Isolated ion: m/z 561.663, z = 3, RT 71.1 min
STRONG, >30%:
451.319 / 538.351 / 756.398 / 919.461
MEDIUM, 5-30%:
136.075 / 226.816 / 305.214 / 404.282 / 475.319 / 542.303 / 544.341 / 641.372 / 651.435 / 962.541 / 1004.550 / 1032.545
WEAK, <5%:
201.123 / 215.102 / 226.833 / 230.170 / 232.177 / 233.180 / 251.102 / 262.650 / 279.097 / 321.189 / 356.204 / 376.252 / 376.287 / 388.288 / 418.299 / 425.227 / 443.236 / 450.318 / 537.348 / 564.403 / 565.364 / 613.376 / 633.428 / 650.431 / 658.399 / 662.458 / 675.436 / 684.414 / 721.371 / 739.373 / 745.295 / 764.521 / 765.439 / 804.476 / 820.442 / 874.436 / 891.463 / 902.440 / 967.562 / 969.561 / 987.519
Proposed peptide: RAQSVVDYLISK(+304.21) - 99%
PTMs: a TMTpro tag on K12
Chemical formula: C69[13C]7H128N18[15N]2O22
Measured neutral mass: 1681.967 Da
Order not shown by the fragments: R1-Q3
Peak identities: 451.319 y1 +K(+304.21); 538.351 y2 +S; 651.435 y3 +I; 764.521 y4 +L; 356.204 b3 +RAQ; 443.236 b4 +S; 542.303 b5 +V; 641.372 b6 +V; 321.189 b6^2; 756.398 b7 +D; 919.461 b8 +Y; 1032.545 b9 +L; 633.428 y3-H2O; 425.227 b4-H2O; 262.650 b5-H2O^2; 739.373 b7-NH3; 902.440 b8-NH3; 613.376 a6; 891.463 a8; 1004.550 a9; 201.123 int(IS); 215.102 int(VD); 251.102 int(DY-CO); 279.097 int(DY); 136.075 Y immonium; 305.214 intact tag

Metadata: The peptides come from proteins digested with trypsin. Instrument for these spectra: Orbitrap Fusion Lumos.